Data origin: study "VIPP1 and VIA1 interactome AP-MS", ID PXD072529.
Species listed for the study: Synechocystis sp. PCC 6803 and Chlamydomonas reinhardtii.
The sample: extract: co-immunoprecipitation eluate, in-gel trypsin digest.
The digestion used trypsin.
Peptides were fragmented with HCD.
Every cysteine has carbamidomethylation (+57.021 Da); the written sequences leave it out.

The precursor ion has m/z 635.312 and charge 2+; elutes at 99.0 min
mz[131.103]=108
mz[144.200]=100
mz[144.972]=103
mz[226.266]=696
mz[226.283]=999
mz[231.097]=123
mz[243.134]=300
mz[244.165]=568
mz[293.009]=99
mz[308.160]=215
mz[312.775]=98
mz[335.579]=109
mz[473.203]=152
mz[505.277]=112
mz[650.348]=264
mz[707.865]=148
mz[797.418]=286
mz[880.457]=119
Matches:
- [-17.0265]-QTLM[+15.9949]FSATFPK (prob. 90%)
PTMs: cyclisation to pyroglutamate on the N-terminus and oxidation on M4
Elemental formula: C59H88N12O17S
Matched intensity: 35%
Backbone bonds with an ion: 3 of 10
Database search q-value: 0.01
Residues the ladder does not order: Q1-M4, S6-F9, P10-K11
Assigned peaks: 244.165 -> y2; 650.348 -> y6; 797.418 -> y7; 473.203 -> b4; 880.457 -> y8-CH4SO; 308.160 -> b3-H2O